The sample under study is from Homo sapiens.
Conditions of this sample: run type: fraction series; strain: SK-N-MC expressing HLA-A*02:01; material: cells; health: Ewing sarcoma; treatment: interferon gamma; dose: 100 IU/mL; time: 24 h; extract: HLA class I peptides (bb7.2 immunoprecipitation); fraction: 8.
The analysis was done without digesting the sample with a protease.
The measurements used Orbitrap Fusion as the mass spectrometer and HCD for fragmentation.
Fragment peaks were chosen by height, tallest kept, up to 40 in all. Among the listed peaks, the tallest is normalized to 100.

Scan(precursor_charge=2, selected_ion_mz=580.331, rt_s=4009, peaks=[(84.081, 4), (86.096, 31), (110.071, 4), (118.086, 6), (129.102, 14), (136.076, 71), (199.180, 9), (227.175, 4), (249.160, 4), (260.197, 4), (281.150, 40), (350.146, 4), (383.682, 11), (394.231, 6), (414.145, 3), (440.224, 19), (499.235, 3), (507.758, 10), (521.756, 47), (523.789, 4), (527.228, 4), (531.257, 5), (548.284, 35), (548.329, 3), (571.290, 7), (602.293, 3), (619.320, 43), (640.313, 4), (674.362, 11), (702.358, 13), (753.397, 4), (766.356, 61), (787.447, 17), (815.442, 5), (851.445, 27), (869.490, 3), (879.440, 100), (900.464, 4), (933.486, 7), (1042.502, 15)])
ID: LLM[+15.9949]EHIFKL
ID confidence: 90%
Theoretical neutral mass: 1158.6471 Da
Share of listed intensity explained: 13%
Cleavages seen: 5 of 8
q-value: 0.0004
Taxon: Homo sapiens
Neutral mass: 1158.647 Da
Order not shown by the fragments: M3-H5, K8-L9
Fragment ions: 84.081 (Imm-K-NH3); 86.096 (Imm-L/I); 110.071 (Imm-H); 199.180 (a2); 227.175 (b2); 260.197 (y2); 523.789 (y8^2+); 548.329 (parent-CH4SO^2+); 640.313 (b5); 753.397 (b6); 869.490 (y7-CH4SO); 900.464 (b7); 933.486 (y7)
Likely co-fragmented peptide: RLYDAM[+15.9949]IYV (2+), giving 118.086 (y1); 281.150 (y2); 394.231 (y3); 548.284 (b4); 619.320 (b5); 766.356 (b6); 879.440 (b7); 1042.502 (b8)